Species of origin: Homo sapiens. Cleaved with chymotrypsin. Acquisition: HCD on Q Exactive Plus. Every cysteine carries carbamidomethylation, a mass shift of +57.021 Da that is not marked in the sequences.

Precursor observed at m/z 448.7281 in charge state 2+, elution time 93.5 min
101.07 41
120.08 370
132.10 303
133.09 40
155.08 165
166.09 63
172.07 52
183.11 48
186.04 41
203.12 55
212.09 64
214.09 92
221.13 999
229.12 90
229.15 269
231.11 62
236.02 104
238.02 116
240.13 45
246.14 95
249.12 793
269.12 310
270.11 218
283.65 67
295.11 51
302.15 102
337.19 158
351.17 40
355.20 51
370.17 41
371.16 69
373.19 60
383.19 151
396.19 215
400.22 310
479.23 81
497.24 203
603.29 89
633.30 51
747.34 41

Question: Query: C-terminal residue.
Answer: L/I (leucine or isoleucine).

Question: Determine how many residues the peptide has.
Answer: 8 residues.

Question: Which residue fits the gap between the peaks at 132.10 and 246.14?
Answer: Measured gap 114.04 versus residue mass 114.04: a match to asparagine (N).

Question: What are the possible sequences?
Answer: TFFTPGNL [near certain, 99%]

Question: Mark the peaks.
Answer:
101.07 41 none
120.08 370 F immonium
132.10 303 y1
133.09 40 none
155.08 165 internal-PG
166.09 63 none
172.07 52 internal-GN
183.11 48 none
186.04 41 none
203.12 55 none
212.09 64 none
214.09 92 none
221.13 999 a2
229.12 90 y2-17
229.15 269 none
231.11 62 b2-18
236.02 104 none
238.02 116 none
240.13 45 none
246.14 95 y2
249.12 793 b2
269.12 310 internal-PGN
270.11 218 none
283.65 67 none
295.11 51 none
302.15 102 none
337.19 158 none
351.17 40 none
355.20 51 none
370.17 41 internal-TPGN
371.16 69 none
373.19 60 none
383.19 151 y4-17
396.19 215 b3
400.22 310 y4
479.23 81 b4-18
497.24 203 b4
603.29 89 none
633.30 51 b6-18
747.34 41 b7-18

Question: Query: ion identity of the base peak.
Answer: The ion at m/z 221.13 is a2, corresponding to the first 2 residues (TF), charge 1+, minus CO.

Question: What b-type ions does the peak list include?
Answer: b2, b3 and b4.

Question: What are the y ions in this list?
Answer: y1, y2 and y4.

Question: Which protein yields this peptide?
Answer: Probable ATP-dependent RNA helicase DDX17 (DDX17, Q92841), residues 520 to 527.